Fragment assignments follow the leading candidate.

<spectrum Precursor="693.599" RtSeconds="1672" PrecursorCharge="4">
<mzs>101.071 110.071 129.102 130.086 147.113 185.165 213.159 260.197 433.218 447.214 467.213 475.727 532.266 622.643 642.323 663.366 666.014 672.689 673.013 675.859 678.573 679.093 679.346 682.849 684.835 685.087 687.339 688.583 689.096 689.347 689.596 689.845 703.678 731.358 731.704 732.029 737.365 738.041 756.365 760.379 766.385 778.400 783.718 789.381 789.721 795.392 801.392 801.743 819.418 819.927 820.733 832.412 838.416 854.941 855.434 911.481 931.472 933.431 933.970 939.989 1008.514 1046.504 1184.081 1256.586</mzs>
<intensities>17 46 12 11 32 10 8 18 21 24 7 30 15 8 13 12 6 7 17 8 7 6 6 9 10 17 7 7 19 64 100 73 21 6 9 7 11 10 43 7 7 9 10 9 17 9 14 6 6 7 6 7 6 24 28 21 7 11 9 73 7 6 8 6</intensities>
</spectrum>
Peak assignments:
- y1, 147.11
- y2, 260.20
- y6, 663.37
- y7, 778.40
- y14(2+), 819.42
- y15(2+), 854.94
- y16(2+), 911.48
- y17(2+), 939.99
- y18(2+), 1008.51
- y18(3+), 672.69
- y22(3+), 820.73
- b5, 642.32
- b6, 756.37
- b7(2+), 447.21
- b8(2+), 475.73
- b9(2+), 532.27
- b16(3+), 622.64
- b18(3+), 703.68
- b19(3+), 737.37
- b20(3+), 766.39
- b21(3+), 795.39
- b22(2+), 1256.59
- y1-18, 129.10
- y1-17, 130.09
- y7-18, 760.38
- y17-17(2+), 931.47
- b8-17, 933.43
- b8-17(2+), 467.21
- b9-17, 1046.50
- precursor-18(4+), 689.10
- precursor-17(4+), 689.35
- immonium Q, 101.07
- immonium H, 110.07
- precursor-17(4+) M+1, 689.60
- precursor-17(4+) M+2, 689.85
- y14(2+) M+1, 819.93
Proposed sequence: [+42.0106]-RLSNENHGIAQRIYGNQDTSSQLK [99%]
Modified residues: acetylation on the N-terminus; Molecular formula: C115H187N39O41; Protein: Inter-alpha-trypsin inhibitor heavy chain H2 (ITIH2, P19823); Precursor neutral mass: 2770.367 Da; Stretches of unproven order: R1-L2, S3-E5, Q11-N16

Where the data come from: The sample was taken from Homo sapiens. The digestion used trypsin. Spectra were acquired by HCD fragmentation.